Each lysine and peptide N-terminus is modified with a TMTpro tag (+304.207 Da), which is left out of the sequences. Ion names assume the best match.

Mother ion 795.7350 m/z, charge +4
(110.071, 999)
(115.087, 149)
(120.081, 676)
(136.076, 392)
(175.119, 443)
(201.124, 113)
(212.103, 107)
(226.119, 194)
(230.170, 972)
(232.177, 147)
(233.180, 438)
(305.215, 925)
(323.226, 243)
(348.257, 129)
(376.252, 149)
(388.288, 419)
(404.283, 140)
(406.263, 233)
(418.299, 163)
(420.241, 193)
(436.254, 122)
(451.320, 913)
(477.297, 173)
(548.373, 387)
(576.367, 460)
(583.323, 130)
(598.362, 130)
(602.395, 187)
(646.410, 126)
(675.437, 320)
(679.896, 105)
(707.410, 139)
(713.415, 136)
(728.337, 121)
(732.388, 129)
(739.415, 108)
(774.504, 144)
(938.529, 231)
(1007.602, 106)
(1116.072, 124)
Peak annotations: 305.215: tag ion; 406.263: b1; 451.320: y1; 477.297: b2; 548.373: a3; 576.367: b3; 675.437: b4; 774.504: b5
Best hit: TAVVVGTITDDVRVQEVPKLK 0.90
Modifications: only the fixed ones | Calculated mass: 3178.9111 Da | Precursor error: -0.1 ppm | Explained intensity: 31% | Backbone bonds with an ion: 6 of 20 | Protein match: Large ribosomal subunit protein eL18 (RPL18, Q07020) | Residues: 79-99

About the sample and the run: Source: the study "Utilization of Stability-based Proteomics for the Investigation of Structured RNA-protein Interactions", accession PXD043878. Sample: Homo sapiens. Sample conditions: strain: LNCaP; material: nuclear lysate. The proteins had been digested by trypsin. The measurements used Orbitrap Exploris 480 as the mass spectrometer and HCD for fragmentation.